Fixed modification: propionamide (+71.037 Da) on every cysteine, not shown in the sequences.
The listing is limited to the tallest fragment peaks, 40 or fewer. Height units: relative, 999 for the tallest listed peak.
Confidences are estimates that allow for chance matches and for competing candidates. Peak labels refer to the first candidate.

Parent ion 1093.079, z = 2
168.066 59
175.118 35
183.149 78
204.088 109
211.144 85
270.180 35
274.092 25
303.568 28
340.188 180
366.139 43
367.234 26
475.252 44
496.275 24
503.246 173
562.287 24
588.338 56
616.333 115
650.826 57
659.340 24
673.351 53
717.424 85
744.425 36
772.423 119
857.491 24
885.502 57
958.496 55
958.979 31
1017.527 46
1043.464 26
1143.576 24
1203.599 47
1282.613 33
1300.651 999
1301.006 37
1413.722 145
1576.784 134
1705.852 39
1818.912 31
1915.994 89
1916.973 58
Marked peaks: 175.118 y1 +R; 717.424 y7; 1017.527 y10 +NAD; 1203.599 y12 +GE; 1300.651 y13 +P; 650.826 y13++; 1413.722 y14 +L; 1576.784 y15 +Y; 1705.852 y16 +E; 1818.912 y17 +L; 1915.994 y18 +P; 958.496 y18++; 270.180 b3 +GVI; 367.234 b4 +P; 772.423 b7 +LEY; 885.502 b8 +L; 1282.613 y13-H2O; 744.425 a7; 183.149 int(IP-CO); 211.144 int(IP); 340.188 int(PLE); 503.246 int(PLEY); 616.333 int(PLEYL)
Potential peptides:
  GVIPLEYLPGENADTLGLTGR, 99%
Modifications: none
Chemical formula: C97H157N25O32
Theoretical neutral mass: 2184.1426 Da
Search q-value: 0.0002
Source protein: Cytoplasmic aconitate hydratase (ACO1, Q0VCU1)
Residues: 812-832
Observed mass: 2184.143 Da
Peptide ends: one end was not made by the enzyme

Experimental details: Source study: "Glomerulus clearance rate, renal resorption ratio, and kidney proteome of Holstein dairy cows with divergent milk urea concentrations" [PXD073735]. The material is from Bos taurus. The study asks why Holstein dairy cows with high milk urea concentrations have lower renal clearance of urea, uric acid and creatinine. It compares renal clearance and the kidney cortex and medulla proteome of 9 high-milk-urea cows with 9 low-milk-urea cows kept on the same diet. Sample conditions: strain: German Holstein; material: kidney cortex and medulla; medium: total mixed ration, 15% crude protein. Enzymatic digestion was performed using trypsin. Recorded on Q Exactive HF.